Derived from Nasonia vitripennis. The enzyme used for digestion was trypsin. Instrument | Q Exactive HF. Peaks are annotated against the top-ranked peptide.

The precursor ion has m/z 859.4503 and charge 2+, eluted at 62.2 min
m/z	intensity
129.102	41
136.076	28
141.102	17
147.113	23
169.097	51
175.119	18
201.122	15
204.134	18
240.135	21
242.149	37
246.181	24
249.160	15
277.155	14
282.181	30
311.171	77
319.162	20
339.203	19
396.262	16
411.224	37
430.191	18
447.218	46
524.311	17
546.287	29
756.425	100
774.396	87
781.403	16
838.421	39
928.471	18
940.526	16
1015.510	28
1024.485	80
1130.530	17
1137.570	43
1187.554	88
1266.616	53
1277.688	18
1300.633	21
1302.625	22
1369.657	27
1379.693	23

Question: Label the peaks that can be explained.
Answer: 774.40 = y14²⁺, 1024.49 = y9, 1266.62 = y11, 1137.57 = y10, 129.10 = y1-H2O, 838.42 = y7, 411.22 = PAIE internal, 282.18 = PAI internal, 246.18 = y2, 1379.69 = y12, 147.11 = y1, 240.14 = APA internal, 339.20 = b4, 524.31 = PAIEL internal, 781.40 = y6

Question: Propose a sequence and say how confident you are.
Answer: VAPAIELGEGPHWDVK (prob. 99%)

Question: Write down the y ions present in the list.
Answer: y1, y2, y6, y7, y9, y10, y11, y12 and y14.

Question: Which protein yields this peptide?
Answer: Regucalcin (100113493, A0A7M7R298), residues 8 to 23.